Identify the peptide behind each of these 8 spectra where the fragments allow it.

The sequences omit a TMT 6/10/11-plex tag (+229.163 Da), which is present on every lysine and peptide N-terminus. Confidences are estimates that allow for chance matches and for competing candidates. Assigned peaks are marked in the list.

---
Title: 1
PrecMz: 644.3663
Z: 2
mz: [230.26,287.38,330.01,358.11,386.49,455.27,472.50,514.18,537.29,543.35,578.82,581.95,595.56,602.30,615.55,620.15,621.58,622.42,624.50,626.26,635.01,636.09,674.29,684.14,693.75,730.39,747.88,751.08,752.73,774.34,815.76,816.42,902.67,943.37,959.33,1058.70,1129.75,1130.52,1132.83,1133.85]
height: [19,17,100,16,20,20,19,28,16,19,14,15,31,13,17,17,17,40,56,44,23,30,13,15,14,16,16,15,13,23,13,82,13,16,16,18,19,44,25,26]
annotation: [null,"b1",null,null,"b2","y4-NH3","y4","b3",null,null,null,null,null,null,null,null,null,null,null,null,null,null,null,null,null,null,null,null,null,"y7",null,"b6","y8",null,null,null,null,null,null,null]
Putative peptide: GVQSTNPTVR [45%]

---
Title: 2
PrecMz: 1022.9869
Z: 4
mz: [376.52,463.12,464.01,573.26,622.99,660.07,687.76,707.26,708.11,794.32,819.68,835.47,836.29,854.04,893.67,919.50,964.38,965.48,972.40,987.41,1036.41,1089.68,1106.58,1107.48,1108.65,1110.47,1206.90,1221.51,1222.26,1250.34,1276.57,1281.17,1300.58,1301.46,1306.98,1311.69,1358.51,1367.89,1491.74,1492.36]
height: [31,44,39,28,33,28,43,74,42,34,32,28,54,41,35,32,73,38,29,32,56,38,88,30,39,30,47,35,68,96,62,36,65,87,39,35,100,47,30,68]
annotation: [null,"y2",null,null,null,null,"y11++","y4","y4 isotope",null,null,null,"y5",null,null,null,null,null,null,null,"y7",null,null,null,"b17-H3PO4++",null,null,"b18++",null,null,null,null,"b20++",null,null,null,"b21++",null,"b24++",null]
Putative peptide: TTGETS(ph)PQAEKEDSANEQSADPAVAAEEDESK [55%]; alternatively TTGETSPQAEKEDS(ph)ANEQSADPAVAAEEDESK [10%]; alternatively T(ph)TGETSPQAEKEDSANEQSADPAVAAEEDESK [5%]; alternatively TTGET(ph)SPQAEKEDSANEQSADPAVAAEEDESK [5%]
Positional isomers that this scan does not fully resolve.

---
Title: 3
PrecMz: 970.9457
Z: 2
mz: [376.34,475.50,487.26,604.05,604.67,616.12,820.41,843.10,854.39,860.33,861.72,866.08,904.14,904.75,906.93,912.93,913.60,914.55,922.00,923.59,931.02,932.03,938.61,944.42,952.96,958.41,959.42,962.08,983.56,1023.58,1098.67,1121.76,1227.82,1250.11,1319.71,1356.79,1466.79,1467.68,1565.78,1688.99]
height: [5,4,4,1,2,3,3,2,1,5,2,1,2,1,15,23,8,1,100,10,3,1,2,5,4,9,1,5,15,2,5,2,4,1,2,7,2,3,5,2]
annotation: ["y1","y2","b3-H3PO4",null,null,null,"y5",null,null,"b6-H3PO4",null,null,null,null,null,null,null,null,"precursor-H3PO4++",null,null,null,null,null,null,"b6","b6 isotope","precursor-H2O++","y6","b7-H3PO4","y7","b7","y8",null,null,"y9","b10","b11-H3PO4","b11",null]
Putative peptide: TSS(ph)EEDYSEEVK [45%]; alternatively TS(ph)SEEDYSEEVK [30%]; alternatively T(ph)SSEEDYSEEVK [20%]
Positional isomers that this scan does not fully resolve.
From protein: Vitellogenin-1 (Yp1, P02843) | Species: Drosophila melanogaster

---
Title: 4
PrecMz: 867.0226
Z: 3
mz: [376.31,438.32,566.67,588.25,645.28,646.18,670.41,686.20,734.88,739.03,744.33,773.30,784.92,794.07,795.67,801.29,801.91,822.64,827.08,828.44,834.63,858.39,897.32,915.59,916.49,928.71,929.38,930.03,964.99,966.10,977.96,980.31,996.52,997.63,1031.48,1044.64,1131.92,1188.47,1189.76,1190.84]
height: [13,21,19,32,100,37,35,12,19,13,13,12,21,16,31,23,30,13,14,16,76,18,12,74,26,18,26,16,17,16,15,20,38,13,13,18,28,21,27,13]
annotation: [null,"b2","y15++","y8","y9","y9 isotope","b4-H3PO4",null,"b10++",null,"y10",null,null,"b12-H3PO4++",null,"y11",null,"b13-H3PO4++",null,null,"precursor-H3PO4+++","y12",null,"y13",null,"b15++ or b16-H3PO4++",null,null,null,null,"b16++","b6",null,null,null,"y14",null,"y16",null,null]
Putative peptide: AHYS(ph)PDS(ph)TYGSEGGGVGGGGGGGAR [50%]; alternatively AHYS(ph)PDST(ph)YGSEGGGVGGGGGGGAR [25%]; alternatively AHYS(ph)PDSTY(ph)GSEGGGVGGGGGGGAR [10%]; alternatively AHYS(ph)PDSTYGS(ph)EGGGVGGGGGGGAR [10%]
Positional isomers that this scan does not fully resolve.
From protein: Protein bicaudal C (BicC, Q24009) | Species: Drosophila melanogaster

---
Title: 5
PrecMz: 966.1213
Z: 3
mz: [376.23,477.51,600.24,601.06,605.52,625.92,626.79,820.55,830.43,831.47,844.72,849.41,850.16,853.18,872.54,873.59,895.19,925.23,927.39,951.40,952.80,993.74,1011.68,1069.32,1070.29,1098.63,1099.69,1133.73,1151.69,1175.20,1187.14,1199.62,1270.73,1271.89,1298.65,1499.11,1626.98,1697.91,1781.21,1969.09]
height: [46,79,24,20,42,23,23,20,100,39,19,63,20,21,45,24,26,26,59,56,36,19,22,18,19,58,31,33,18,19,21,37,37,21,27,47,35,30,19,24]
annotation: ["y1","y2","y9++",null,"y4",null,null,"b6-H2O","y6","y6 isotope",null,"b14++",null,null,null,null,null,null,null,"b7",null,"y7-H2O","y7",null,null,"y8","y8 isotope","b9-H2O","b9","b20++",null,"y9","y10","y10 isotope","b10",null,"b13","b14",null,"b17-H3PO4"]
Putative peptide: GAST(ph)PDLSIM(ox)EAQATST(ph)PQGATK [60%]; alternatively GAS(ph)TPDLSIM(ox)EAQATST(ph)PQGATK [30%]; alternatively GAST(ph)PDLSIM(ox)EAQATS(ph)TPQGATK [5%]
Positional isomers that this scan does not fully resolve.

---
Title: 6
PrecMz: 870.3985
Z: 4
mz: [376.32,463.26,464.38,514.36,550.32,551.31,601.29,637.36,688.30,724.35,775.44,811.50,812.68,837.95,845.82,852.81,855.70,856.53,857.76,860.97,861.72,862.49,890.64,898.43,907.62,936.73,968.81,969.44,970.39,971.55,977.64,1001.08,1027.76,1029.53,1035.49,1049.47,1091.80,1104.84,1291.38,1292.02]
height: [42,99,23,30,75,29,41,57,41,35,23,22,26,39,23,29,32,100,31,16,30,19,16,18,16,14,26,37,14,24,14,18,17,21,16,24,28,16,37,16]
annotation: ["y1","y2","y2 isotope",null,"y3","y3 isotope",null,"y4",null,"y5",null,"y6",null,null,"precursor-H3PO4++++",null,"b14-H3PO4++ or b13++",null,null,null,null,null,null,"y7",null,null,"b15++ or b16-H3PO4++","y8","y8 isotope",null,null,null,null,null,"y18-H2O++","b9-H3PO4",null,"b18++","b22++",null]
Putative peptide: SSNSSNSSS(ph)PFYRPEPSSSTNASSSSSSK [25%]; alternatively S(ph)SNSSNSSSPFYRPEPSSSTNASSSSSSK [10%]; alternatively SSNSS(ph)NSSSPFYRPEPSSSTNASSSSSSK [10%]; alternatively SSNS(ph)SNSSSPFYRPEPSSSTNASSSSSSK [10%]
Positional isomers that this scan does not fully resolve.

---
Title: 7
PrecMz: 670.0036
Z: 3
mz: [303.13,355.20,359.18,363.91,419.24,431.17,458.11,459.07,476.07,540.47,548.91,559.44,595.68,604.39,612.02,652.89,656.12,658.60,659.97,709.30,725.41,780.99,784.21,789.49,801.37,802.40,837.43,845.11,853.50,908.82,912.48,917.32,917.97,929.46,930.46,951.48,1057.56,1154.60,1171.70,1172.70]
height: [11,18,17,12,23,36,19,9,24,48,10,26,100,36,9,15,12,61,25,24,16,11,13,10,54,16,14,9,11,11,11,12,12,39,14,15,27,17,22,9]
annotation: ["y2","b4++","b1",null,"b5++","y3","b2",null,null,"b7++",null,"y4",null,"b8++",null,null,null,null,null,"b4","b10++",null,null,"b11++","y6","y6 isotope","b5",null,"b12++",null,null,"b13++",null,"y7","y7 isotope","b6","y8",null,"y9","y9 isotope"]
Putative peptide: EVHNQNQQQNQQQR [99%]
Calculated monoisotopic mass: 2006.9834 Da | Error: +2.8 ppm | Explained intensity: 59% | Backbone bonds with an ion: 11 of 13 | Residues whose order the peaks leave open: H3-N4, Q9-N10

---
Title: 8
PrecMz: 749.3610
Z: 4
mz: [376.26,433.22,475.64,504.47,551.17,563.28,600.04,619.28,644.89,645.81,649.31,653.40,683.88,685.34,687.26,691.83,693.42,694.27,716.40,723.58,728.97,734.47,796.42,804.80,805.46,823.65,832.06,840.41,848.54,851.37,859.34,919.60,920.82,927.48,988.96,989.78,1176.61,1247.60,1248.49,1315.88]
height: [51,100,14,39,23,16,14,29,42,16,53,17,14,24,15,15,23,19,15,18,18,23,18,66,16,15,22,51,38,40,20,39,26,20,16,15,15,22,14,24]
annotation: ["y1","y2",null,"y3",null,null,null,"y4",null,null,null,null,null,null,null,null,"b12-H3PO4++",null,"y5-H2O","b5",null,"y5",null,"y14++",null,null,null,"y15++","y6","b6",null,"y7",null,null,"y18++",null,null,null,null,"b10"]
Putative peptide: SYATAQS(ph)PTVAPSSSALM(ox)ANDDAGK [90%]
Calculated monoisotopic mass: 2993.4095 Da | Error: +1.8 ppm | Explained intensity: 53% | Backbone bonds with an ion: 12 of 24 | Residues whose order the peaks leave open: S1-A5, P8-V10, P12-M18

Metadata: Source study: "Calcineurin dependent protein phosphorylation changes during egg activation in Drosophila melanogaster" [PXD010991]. The biological source of the sample is Drosophila melanogaster. Peptides were generated by digestion with trypsin. Instrument: Orbitrap Fusion. Expect fragment mass errors of up to 0.5 m/z.